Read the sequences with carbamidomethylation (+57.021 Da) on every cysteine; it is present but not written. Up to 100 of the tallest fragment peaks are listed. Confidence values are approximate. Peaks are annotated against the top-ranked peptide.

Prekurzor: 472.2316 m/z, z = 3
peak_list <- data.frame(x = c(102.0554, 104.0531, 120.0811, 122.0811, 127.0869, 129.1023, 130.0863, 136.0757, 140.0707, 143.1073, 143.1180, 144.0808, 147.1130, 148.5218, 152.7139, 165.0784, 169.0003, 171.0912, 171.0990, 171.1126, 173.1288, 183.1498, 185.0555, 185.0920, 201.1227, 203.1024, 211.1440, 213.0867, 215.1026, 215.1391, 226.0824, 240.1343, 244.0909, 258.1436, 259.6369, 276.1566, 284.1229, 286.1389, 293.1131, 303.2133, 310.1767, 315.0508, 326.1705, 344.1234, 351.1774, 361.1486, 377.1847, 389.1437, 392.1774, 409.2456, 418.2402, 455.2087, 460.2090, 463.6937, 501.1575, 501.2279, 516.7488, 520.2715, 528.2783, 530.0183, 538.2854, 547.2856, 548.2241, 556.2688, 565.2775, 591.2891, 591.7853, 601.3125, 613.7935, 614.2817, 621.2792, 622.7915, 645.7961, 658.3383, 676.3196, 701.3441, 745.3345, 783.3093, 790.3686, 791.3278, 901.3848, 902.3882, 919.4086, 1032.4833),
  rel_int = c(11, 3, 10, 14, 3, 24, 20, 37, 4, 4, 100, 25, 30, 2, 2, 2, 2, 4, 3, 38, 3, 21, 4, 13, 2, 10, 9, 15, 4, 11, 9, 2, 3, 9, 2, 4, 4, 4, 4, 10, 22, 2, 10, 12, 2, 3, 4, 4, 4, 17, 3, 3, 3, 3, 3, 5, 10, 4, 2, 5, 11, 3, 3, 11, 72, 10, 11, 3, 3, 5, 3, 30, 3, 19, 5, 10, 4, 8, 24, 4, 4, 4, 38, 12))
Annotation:
102.0554 → immonium E
129.1023 → y1-H2O
130.0863 → y1-NH3
143.1180 → a2
147.1130 → y1
171.1126 → b2
183.1498 → int. PI-CO
185.0920 → int. DP-CO
211.1440 → int. PI
213.0867 → int. DP
215.1026 → int. VD
226.0824 → int. EN-H2O
244.0909 → int. EN
258.1436 → a3
286.1389 → b3
303.2133 → y2
326.1705 → int. DPI
377.1847 → y9^3
418.2402 → y3
460.2090 → y7^2
516.7488 → y8^2
547.2856 → y4
556.2688 → y9-H2O^2
565.2775 → y9^2
614.2817 → y10-NH3^2
622.7915 → y10^2
676.3196 → y5
790.3686 → y6
902.3882 → y7-NH3
919.4086 → y7
1032.4833 → y8
Assignment: AVDPIENEEDRK
Confidence in the match: 99%
Modifications: none; Molecular formula: C58H95N17O24; Calculated monoisotopic mass: 1413.6736 Da; Mass error: -0.4 ppm; Explained intensity: 61%; Protein match: E3 ubiquitin-protein ligase UBR4 (UBR4, Q5T4S7); Protein positions: 3722-3733; Neutral mass: 1413.673 Da; Order not shown by the fragments: A1-V2

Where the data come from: The sample was prepared from Homo sapiens. The method of fragmentation was HCD.